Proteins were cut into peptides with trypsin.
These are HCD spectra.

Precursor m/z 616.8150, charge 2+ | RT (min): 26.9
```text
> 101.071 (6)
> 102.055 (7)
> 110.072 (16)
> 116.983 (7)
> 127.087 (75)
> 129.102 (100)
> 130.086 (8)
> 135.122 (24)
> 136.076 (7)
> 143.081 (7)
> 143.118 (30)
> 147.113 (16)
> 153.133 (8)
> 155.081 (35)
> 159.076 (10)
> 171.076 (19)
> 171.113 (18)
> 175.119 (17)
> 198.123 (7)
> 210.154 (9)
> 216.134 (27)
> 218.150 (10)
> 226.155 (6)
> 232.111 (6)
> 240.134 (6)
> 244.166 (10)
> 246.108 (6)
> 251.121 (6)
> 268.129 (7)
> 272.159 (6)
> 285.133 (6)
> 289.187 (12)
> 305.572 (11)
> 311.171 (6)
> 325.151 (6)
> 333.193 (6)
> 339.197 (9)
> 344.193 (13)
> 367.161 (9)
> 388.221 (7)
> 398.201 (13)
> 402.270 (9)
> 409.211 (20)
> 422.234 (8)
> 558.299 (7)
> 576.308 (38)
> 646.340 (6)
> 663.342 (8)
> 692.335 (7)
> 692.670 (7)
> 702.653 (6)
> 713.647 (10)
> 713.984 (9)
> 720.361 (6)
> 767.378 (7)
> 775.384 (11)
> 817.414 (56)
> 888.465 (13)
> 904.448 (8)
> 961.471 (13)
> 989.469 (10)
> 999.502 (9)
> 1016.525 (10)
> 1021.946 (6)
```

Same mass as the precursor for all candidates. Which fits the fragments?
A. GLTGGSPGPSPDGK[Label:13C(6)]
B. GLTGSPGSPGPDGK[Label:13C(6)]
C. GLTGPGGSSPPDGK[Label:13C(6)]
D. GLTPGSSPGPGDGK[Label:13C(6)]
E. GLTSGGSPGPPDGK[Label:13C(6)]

B, that is, GLTGSPGSPGPDGK[Label:13C(6)].

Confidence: very high
Matched peaks:
135.122  y1-18
143.118  a2
153.133  y1
171.113  b2
210.154  y2
244.166  a3
246.108  int(TGS)
272.159  b3
311.171  b4-18
367.161  int(PGPD)
398.201  b5-18
409.211  y9^2
422.234  y4
558.299  y6-18
576.308  y6
663.342  y7
720.361  y8
817.414  y9
904.448  y10
961.471  y11